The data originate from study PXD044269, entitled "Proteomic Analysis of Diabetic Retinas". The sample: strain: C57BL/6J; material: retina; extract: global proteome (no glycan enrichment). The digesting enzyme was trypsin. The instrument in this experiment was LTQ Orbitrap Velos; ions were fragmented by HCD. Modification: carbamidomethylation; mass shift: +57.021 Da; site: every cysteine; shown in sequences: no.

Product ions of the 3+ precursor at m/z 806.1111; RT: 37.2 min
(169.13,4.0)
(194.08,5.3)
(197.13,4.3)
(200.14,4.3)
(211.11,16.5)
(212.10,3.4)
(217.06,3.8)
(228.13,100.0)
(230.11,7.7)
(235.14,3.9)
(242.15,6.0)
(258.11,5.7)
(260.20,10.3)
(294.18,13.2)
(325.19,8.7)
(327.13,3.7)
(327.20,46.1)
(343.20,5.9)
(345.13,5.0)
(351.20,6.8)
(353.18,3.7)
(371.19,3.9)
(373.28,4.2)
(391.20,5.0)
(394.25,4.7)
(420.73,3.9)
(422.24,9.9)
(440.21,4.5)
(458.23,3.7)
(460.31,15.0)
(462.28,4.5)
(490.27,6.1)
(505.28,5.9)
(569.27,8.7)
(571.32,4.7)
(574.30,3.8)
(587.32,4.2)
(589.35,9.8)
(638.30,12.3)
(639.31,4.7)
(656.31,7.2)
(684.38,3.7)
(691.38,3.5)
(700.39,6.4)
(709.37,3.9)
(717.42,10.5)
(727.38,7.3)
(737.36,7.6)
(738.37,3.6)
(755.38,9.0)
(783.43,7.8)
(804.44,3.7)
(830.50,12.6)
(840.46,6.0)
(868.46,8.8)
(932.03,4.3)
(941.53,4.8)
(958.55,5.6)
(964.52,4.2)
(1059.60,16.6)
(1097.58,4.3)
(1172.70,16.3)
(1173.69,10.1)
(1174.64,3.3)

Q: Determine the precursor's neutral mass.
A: First m/z − 1.00728, then × 3: 2415.311 Da.

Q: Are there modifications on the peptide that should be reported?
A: Yes. Mods: oxidation on M10.

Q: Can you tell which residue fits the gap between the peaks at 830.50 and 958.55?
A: The observed gap, 128.05, agrees with the residue mass of glutamine (Q), 128.06.

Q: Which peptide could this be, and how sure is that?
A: VQVYPPVGAM(+15.99)SVLTQLQESLLK
Reliability: 99%
Close rivals: none

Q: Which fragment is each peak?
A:
y2 260.20
y3 373.28
y4 460.31
y5 589.35
y6 717.42
y7 830.50
y8 958.55
y9 1059.60
y10 1172.70
b2 228.13
b3 327.20
b4 490.27
b5 587.32
b6 684.38
b8 840.46
y6-NH3 700.39
y8-NH3 941.53
b2-NH3 211.11
a2 200.14
int(PV-CO) 169.13
int(PV) 197.13
int(TQ-H2O) 212.10
int(TQ) 230.11
int(QE) 258.11
int(PPV) 294.18
int(PVGA) 325.19
int(LTQ) 343.20
int(PPVG) 351.20
int(LQE-H2O) 353.18
int(LQE) 371.19
int(QVY) 391.20
int(PPVGA) 422.24